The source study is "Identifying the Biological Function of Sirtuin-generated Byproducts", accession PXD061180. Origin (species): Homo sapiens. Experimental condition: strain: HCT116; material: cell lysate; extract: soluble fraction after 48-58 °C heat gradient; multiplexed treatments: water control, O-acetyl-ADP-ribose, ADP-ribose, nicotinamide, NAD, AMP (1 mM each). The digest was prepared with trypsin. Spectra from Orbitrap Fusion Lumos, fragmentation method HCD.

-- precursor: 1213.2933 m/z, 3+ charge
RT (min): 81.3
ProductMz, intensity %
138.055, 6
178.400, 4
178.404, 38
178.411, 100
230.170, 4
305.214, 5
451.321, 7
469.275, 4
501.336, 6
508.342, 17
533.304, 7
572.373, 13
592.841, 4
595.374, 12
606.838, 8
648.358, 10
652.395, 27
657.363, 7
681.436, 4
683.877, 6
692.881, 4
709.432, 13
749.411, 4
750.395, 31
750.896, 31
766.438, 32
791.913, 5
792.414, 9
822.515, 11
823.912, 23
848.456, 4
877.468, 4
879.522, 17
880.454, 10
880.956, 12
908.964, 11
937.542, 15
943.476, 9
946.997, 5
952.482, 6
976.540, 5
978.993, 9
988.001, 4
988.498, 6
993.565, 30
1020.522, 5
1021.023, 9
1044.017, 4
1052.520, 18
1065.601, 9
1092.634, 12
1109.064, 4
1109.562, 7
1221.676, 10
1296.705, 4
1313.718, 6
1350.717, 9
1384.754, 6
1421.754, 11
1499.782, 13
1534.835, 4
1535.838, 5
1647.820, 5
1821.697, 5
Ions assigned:
451.321 y1 +K[TMTpro]
508.342 y2 +G
595.374 y3 +S
652.395 y4 +G
766.438 y5 +N
879.522 y6 +L
993.565 y7 +N
1092.634 y8 +V
1221.676 y9 +E
1350.717 y10 +E
1421.754 y11 +A
1534.835 y12 +L
501.336 b2 +[TMTpro]-PV
572.373 b3 +A
709.432 b4 +H
822.515 b5 +I
937.542 b6 +D
469.275 b6²⁺
1065.601 b7 +Q
533.304 b7²⁺
606.838 b8²⁺ +F
1313.718 b9 +T
657.363 b9²⁺
1384.754 b10 +A
692.881 b10²⁺
1499.782 b11 +D
750.395 b11²⁺
823.912 b12²⁺ +M[Oxidation]
880.454 b13²⁺ +L
908.964 b14²⁺ +G
952.482 b15²⁺ +S
988.001 b16²⁺ +A
1052.520 b17²⁺ +E
1109.064 b18²⁺ +L
749.411 y5-NH3
976.540 y7-NH3
648.358 b9-H2O²⁺
683.877 b10-H2O²⁺
943.476 b15-H2O²⁺
978.993 b16-H2O²⁺
1044.017 b17-NH3²⁺
681.436 a4
305.214 whole tag
750.896 b11²⁺ 13C
880.956 b13²⁺ 13C
988.498 b16²⁺ 13C
1109.562 b18²⁺ 13C
1535.838 y12 13C
Proposed peptide: [TMTpro]-PVAHIDQFTADM[Oxidation]LGSAELAEEVNLNGSGK[TMTpro] - very strong, 99%
Modifications: a TMTpro tag on the N-terminus, oxidation on M12 and a TMTpro tag on K29 | Chemical formula: C145[13C]14H255N37[15N]4O53S | Theoretical neutral mass: 3636.8591 Da | Precursor error: -0.3 ppm | Intensity explained: 71% | Cleavages seen: 27 of 28 | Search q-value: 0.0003 | From protein: T-complex protein 1 subunit delta (CCT4, P50991) | Protein positions: 344-372 | Taxon: Homo sapiens | Residues whose order the peaks leave open: P1-V2